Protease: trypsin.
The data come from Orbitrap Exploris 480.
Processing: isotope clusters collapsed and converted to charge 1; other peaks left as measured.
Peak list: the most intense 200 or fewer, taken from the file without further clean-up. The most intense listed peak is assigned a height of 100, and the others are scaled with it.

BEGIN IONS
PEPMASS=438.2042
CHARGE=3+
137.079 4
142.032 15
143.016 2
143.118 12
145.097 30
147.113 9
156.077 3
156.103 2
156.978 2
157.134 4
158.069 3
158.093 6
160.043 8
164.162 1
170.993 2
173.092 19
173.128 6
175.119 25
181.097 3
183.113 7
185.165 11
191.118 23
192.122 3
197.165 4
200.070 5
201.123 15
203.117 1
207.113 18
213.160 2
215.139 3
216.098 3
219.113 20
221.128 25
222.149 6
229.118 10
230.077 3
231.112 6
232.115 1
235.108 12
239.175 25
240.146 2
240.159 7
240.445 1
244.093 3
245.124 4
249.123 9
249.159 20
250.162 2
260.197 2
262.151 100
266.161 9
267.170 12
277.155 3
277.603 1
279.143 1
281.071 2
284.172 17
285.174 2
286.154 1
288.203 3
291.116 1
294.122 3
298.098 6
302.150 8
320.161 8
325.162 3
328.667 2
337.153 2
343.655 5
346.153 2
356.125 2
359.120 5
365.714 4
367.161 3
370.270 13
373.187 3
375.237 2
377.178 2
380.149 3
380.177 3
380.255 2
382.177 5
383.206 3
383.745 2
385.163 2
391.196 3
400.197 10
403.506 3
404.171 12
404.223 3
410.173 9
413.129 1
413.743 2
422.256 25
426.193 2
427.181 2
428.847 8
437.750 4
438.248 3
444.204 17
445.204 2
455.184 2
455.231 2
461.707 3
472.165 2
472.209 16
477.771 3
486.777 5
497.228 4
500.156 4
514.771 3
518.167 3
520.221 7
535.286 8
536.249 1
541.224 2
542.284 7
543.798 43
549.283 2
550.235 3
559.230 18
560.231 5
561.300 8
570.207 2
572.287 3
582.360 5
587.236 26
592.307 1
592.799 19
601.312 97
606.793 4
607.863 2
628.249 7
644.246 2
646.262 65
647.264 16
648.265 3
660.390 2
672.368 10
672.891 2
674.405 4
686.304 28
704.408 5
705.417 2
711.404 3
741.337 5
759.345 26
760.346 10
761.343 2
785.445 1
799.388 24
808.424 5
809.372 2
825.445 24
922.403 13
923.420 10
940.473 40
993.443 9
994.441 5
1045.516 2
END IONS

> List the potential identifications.
ATFAYISN[Deamidated]C[Carbamidomethyl]HK
Conf.: 0.99
Alternative assignments: none found

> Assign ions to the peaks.
147.113 (y1); 284.172 (y2); 444.204 (y3); 559.230 (y4); 646.262 (y5); 759.345 (y6); 380.177 (y6^2); 922.403 (y7); 461.707 (y7^2); 993.443 (y8); 497.228 (y8^2); 173.092 (b2); 320.161 (b3); 391.196 (b4); 266.161 (y2-H2O); 426.193 (y3-H2O); 427.181 (y3-NH3); 628.249 (y5-H2O); 741.337 (y6-H2O); 302.150 (b3-H2O); 373.187 (b4-H2O); 536.249 (b5-H2O); 145.097 (a2); 382.177 (internal FAY); 500.156 (internal SN[Deamidated]C[Carbamidomethyl]H); 285.174 (y2 isotope); 445.204 (y3 isotope); 560.231 (y4 isotope); 647.264 (y5 isotope); 648.265 (y5 2nd isotope); 760.346 (y6 isotope); 761.343 (y6 2nd isotope); 994.441 (y8 isotope)

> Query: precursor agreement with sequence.
The calculated m/z comes out at 438.2045, for an error of -0.8 ppm.

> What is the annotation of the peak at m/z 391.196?
The annotation at m/z 391.196 is b4, which stands for the first 4 residues (ATFA), charge 1+.

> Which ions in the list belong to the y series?
y1, y2, y3, y4, y5, y6, y7 and y8.